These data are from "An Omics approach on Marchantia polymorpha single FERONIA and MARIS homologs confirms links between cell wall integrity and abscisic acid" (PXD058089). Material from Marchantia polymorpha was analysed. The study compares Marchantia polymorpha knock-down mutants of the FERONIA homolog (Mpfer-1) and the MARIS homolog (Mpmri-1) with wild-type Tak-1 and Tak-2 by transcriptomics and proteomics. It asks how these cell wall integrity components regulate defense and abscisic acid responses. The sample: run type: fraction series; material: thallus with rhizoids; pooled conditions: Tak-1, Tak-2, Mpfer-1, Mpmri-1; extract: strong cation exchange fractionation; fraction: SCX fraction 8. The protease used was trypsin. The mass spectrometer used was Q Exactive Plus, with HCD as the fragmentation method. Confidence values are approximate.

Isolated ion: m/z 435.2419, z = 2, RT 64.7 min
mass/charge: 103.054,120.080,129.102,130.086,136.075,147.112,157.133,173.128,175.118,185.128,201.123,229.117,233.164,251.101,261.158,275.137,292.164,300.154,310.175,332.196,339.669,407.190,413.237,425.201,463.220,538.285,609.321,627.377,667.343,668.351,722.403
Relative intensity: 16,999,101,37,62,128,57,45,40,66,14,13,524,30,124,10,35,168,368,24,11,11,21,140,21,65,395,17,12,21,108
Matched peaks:
ion	m/z
y1 +K	147.112
y2 +Y	310.175
y3 +D	425.201
y4 +I	538.285
y5 +A	609.321
y6 +L	722.403
b2 +FL	261.158
b3 +A	332.196
y1-H2O	129.102
y1-NH3	130.086
y2-H2O	292.164
y3-H2O	407.190
a2	233.164
internal-LA-CO	157.133
internal-LA	185.128
internal-ID-CO	201.123
internal-ID	229.117
internal-AID	300.154
internal-LAID	413.237
internal-AIDY	463.220
imm F	120.080
imm Y	136.075
Potential peptides:
#1 FLAIDYK - 99%
Modified residues: none
Molecular formula: C43H64N8O11
Monoisotopic mass: 868.4695 Da
Bond coverage: 6 of 6
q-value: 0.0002
Neutral mass: 868.469 Da